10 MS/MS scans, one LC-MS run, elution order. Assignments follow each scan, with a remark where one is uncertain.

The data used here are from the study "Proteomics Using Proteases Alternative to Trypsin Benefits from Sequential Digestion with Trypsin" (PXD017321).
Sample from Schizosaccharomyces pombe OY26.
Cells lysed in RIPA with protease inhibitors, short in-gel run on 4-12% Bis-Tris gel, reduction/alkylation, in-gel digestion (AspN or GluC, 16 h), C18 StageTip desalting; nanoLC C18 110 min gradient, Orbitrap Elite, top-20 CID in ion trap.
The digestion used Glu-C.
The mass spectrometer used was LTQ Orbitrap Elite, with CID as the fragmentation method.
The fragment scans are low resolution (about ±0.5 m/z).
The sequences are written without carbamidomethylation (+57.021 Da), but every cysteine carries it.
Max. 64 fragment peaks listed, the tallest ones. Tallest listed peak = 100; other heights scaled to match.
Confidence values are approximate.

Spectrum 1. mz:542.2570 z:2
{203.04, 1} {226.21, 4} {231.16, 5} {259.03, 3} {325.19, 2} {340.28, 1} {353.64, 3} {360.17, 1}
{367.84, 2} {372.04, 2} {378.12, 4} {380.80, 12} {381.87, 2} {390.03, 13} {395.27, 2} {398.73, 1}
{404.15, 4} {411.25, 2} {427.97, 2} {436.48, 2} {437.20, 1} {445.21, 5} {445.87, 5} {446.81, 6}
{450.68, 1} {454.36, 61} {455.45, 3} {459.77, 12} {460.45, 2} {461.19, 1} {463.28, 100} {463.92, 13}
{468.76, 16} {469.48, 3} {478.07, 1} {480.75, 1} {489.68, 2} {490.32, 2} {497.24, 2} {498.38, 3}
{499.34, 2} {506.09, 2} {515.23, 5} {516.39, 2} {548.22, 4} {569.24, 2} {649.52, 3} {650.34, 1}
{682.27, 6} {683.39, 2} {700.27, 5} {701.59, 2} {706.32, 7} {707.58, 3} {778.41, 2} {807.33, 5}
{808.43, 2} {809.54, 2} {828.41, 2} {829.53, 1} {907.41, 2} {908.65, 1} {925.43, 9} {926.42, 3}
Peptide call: SAPKNAHTEE - 99%
Explained intensity: 65%; Backbone bonds with an ion: 8 of 9; Protein: Mitochondrial protein import protein mas5 (mas5, O74752); Observed mass: 1082.499 Da
Matched peaks:
259.03  y2-H2O
378.12  y3
454.36  y8-H2O^2
459.77  b9-H2O^2
463.28  y8^2
468.76  b9^2
497.24  y4-H2O
498.38  b5
515.23  y4
682.27  y6-H2O
683.39  y6-H2O M+1
700.27  y6
706.32  b7
807.33  b8
808.43  b8 M+1
828.41  y7
829.53  y7 M+1
907.41  y8-H2O
925.43  y8
926.42  y8 M+1

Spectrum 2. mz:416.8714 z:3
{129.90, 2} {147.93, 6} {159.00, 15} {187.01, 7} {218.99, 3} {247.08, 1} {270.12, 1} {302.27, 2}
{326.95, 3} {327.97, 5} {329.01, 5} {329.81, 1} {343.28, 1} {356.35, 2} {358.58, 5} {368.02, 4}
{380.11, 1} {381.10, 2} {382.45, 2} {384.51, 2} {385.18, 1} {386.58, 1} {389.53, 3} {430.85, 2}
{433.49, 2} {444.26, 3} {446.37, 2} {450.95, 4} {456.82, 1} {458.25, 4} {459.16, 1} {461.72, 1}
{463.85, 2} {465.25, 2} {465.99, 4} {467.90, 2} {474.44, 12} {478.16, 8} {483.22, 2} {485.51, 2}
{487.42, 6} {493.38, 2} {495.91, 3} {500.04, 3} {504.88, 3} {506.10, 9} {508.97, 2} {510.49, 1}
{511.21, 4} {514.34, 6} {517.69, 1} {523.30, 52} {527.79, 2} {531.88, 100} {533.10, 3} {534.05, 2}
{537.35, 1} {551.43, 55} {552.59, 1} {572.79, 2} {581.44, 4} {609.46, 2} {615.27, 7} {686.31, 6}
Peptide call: SVDMRRDIQE - 95%
Explained intensity: 52%; Backbone bonds with an ion: 5 of 9; Protein: ATP-dependent RNA helicase uap56 (uap56, O13792); Observed mass: 1247.592 Da
Matched peaks:
147.93  y1
159.00  a2
187.01  b2
302.27  b3
430.85  b7^2
474.44  y7^2
478.16  b8-H2O^2
531.88  y8^2
551.43  b9^2
581.44  y9^2

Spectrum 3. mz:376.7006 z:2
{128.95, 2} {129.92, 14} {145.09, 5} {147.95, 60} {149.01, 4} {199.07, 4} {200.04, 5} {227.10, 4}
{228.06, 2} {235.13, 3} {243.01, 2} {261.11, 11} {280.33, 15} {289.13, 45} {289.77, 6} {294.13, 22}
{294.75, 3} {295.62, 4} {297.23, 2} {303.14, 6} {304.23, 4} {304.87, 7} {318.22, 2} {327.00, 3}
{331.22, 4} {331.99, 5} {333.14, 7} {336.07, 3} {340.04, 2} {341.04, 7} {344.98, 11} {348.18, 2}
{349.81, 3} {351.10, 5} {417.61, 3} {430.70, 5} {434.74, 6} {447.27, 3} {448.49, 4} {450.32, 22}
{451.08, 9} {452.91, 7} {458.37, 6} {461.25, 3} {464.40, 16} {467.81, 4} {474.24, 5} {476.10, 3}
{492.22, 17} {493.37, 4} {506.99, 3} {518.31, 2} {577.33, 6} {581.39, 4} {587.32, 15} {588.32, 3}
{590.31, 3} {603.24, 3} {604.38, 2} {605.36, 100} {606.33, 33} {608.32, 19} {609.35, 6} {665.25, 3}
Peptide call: SGPHLLE - 55%
Observed mass: 751.387 Da
Matched peaks:
145.09  b2
147.95  y1
261.11  y2
474.24  b5-H2O
492.22  b5
493.37  b5 M+1
587.32  b6-H2O
588.32  b6-H2O M+1
590.31  y5-H2O
605.36  b6
606.33  b6 M+1
608.32  y5
609.35  y5 M+1
665.25  y6

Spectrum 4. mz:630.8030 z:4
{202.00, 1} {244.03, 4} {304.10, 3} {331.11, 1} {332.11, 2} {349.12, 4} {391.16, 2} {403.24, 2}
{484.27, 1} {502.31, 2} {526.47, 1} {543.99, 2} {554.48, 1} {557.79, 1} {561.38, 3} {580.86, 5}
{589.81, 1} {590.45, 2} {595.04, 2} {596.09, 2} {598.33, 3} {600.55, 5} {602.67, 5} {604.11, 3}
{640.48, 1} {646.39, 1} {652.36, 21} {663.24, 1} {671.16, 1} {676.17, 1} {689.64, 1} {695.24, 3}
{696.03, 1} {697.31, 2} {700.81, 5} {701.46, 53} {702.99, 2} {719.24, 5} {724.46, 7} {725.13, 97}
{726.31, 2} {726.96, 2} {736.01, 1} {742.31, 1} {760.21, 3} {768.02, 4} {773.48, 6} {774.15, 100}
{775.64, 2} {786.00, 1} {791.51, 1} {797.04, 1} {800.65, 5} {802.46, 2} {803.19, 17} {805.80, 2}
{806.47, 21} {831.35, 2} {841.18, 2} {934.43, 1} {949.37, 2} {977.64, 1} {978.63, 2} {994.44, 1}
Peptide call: NSFAFSGECKNRKYAEEVVRE - 90%
Explained intensity: 69%; Backbone bonds with an ion: 10 of 20; Protein: Inorganic pyrophosphatase (ppa1, P19117); Observed mass: 2519.183 Da
Matched peaks:
304.10  y2
332.11  b3-NH3
349.12  b3
502.31  y4
604.11  y14^3
652.36  y16^3
701.46  y17^3
725.13  y18^3
760.21  y6
774.15  y19^3
803.19  y20^3
831.35  y7

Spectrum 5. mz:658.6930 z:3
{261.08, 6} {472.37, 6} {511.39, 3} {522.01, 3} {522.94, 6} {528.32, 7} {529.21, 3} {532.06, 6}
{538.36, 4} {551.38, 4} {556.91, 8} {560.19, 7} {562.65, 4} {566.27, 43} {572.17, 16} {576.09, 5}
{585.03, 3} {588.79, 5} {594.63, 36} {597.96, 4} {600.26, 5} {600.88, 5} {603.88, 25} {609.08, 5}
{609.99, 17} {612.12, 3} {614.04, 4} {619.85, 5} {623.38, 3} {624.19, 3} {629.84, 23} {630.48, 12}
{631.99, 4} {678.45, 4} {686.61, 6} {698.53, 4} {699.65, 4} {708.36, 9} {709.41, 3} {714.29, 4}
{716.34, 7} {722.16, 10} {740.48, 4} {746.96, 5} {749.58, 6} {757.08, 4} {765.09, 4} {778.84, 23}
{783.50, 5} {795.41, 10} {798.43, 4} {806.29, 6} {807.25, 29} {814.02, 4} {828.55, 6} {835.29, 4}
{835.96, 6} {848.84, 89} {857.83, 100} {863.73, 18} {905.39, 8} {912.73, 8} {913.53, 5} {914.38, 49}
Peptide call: SEARFSKKQPVPSLGTIE - 98%
Explained intensity: 52%; Backbone bonds with an ion: 7 of 17; Protein: Zuotin (zuo1, Q9Y7I8); Observed mass: 1973.057 Da
Matched peaks:
261.08  y2
572.17  b16^3
609.99  b17^3
629.84  b11^2 or y17^3
716.34  y7
722.16  b13^2
778.84  b14^2
806.29  b7
807.25  b15^2
848.84  b16-H2O^2 or b16-NH3^2
857.83  b16^2
905.39  b17-NH3^2 or b17-H2O^2
914.38  b17^2

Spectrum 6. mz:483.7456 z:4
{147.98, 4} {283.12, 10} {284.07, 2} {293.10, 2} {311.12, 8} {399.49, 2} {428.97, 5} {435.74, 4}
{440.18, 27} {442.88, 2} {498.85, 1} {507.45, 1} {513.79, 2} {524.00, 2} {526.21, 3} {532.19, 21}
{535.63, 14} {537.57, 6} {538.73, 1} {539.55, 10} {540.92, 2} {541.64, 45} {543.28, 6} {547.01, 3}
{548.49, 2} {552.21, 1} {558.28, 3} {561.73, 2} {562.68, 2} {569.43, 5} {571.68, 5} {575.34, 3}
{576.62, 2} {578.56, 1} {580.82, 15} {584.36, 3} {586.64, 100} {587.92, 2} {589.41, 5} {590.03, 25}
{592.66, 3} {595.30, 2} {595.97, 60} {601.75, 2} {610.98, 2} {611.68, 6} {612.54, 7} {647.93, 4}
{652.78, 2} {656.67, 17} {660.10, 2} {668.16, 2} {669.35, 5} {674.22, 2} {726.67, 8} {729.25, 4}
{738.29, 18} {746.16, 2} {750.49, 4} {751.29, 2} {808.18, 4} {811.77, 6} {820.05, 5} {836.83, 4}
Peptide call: FYQSRADRAKLDGLYE - 95%
Explained intensity: 17%; Backbone bonds with an ion: 3 of 15; Protein: Succinate dehydrogenase [ubiquinone] iron-sulfur subunit, mitochondrial (sdh2, P21911); Observed mass: 1930.953 Da
Matched peaks:
147.98  y1
283.12  a2
526.21  b4
541.64  y14^3 or b14^3
612.54  b10^2
738.29  y13-H2O^2

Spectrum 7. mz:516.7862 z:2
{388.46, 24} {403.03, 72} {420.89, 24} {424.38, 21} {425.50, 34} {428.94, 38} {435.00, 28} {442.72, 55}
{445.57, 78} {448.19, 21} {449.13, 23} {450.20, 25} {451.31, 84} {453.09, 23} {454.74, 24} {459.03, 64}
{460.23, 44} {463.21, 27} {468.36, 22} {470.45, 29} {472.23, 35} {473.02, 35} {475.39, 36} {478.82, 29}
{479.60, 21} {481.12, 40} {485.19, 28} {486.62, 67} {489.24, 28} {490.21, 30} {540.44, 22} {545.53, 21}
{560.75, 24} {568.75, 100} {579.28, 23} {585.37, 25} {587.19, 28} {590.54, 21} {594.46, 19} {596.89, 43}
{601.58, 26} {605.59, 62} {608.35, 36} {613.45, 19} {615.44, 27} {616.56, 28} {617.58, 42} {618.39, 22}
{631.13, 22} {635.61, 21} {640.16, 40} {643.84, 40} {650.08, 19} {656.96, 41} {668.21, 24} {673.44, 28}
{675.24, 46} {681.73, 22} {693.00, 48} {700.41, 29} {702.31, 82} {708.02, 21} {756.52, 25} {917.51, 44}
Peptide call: no confident match
Observed mass: 1031.558 Da

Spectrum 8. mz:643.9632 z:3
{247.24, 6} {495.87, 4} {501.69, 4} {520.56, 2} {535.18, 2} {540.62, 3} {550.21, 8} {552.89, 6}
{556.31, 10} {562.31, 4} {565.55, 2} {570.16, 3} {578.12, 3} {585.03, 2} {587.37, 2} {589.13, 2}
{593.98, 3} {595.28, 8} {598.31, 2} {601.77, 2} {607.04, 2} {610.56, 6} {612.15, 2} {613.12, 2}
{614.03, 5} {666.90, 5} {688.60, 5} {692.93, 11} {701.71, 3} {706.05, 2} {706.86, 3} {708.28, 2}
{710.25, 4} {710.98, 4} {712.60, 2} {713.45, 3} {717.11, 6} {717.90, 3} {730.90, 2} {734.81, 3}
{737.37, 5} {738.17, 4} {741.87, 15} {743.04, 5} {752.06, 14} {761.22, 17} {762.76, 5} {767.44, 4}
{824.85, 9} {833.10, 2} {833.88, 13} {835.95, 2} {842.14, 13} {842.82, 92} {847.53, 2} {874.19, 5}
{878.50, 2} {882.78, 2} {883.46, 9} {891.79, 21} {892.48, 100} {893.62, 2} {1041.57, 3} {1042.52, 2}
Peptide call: MQLKTDDKDDAASTYVE - 99%
Explained intensity: 33%; Backbone bonds with an ion: 5 of 16; Protein: Probable vesicular-fusion protein sec17 homolog (sec17, Q9P4X4); Observed mass: 1928.868 Da
Matched peaks:
247.24  y2
550.21  y10^2
598.31  y5
666.90  b12^2
752.06  b14-H2O^2
761.22  b14^2
842.82  b15^2
891.79  b16^2

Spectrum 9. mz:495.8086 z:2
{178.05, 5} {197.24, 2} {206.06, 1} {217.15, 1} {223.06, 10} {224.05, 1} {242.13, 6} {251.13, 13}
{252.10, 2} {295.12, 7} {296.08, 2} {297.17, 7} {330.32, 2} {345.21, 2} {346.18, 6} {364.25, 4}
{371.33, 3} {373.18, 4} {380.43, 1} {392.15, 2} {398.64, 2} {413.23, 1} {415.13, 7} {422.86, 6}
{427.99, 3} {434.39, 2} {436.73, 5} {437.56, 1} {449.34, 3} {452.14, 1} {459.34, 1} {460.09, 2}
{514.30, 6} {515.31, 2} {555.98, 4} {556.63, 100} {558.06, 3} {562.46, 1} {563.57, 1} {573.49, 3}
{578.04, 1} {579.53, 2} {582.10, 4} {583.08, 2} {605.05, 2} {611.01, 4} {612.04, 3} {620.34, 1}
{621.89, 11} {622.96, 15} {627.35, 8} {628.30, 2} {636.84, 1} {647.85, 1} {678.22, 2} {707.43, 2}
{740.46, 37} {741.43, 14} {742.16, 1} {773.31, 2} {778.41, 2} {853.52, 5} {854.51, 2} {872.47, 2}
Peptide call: HIIIPRLE - 85%
Explained intensity: 31%; Backbone bonds with an ion: 4 of 7; Protein: V-type proton ATPase subunit D (vma8, O59823); Observed mass: 989.603 Da
Matched peaks:
223.06  a2
251.13  b2
346.18  b3-H2O
364.25  b3
449.34  a4
514.30  y4
515.31  y4 M+1
627.35  y5
628.30  y5 M+1
740.46  y6
741.43  y6 M+1
853.52  y7
854.51  y7 M+1

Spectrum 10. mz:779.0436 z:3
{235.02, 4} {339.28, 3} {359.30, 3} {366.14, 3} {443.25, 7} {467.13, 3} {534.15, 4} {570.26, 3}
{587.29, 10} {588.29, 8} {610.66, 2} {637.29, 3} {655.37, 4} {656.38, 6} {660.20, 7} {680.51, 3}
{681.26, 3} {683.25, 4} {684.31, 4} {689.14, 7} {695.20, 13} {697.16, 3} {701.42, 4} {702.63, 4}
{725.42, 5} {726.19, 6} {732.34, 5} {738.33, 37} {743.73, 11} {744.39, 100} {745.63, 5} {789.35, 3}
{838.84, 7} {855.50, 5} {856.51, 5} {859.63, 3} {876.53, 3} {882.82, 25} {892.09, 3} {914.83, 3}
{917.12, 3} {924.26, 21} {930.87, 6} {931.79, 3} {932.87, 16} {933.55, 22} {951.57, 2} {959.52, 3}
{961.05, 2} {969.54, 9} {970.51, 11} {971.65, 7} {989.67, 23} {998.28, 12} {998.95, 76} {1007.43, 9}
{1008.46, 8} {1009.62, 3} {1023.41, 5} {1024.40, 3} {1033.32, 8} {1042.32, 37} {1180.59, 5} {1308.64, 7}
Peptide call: not identified
Observed mass: 2334.109 Da